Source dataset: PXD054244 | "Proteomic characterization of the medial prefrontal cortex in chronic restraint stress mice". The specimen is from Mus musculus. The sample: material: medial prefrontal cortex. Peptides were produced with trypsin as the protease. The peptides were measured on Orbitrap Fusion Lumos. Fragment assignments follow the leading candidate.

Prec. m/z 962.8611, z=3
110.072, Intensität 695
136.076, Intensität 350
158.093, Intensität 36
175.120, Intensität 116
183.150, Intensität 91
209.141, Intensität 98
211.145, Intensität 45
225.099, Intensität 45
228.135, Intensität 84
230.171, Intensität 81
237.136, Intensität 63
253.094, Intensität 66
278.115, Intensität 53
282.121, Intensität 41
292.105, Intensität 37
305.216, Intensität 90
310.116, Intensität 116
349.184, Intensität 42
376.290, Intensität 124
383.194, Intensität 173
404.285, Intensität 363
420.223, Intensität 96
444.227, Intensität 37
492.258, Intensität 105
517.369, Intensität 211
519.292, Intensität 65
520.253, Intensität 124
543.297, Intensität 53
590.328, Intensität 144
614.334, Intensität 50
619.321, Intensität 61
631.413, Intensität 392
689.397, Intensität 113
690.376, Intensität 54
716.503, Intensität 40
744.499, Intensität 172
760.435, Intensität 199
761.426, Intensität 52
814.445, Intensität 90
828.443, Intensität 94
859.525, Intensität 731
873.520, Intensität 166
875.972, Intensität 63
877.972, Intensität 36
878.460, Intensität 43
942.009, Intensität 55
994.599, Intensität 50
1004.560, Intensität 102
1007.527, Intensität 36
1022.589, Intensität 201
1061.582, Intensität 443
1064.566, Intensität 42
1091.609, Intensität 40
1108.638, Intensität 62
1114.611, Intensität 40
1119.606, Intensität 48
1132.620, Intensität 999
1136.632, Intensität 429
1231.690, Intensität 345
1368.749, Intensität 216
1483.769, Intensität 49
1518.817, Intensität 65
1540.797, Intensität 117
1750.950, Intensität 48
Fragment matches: y1+ at 175.120, y3+ at 349.184, y4+ at 420.223, y5+ at 519.292, y6+ at 590.328, y7+ at 689.397, y8+ at 760.435, y9+ at 873.520, y10+ at 1004.560, y11+ at 1061.582, y12+ at 1132.620, y13+ at 1231.690, y14+ at 1368.749, y15+ at 1483.769, y16+ at 1540.797, y18+ at 1750.950, y18++ at 875.972, b1+ at 404.285, b2+ at 517.369, b3+ at 631.413, b4+ at 744.499, b5+ at 859.525, b6+ at 1022.589, b7+ at 1136.632, b11+ at 1518.817, b12++ at 828.443, b13++ at 877.972, b15++ at 942.009, b16++ at 1007.527, y1-NH3+ at 158.093, y12-H2O+ at 1114.611, b7-NH3+ at 1119.606, a1+ at 376.290, a4+ at 716.503, a6+ at 994.599, a7+ at 1108.638, PL-CO internal at 183.150, HV-CO internal at 209.141, PL internal at 211.145, DH-CO internal at 225.099, LN internal at 228.135, HV internal at 237.136, DH internal at 253.094, YN internal at 278.115, GDH internal at 310.116, PLGD internal at 383.194, PLGDH internal at 520.253, PLGDHV internal at 619.321, H immonium at 110.072, Y immonium at 136.076, whole tag at 305.216
Interpretation: (+304.21)-VLNLDYNPLGDHVAGMLAVAVASSR (secure, 99%)
Mods: a TMTpro tag on the N-terminus
Formula: C121[13C]7H209N33[15N]2O38S
Intensity explained: 92%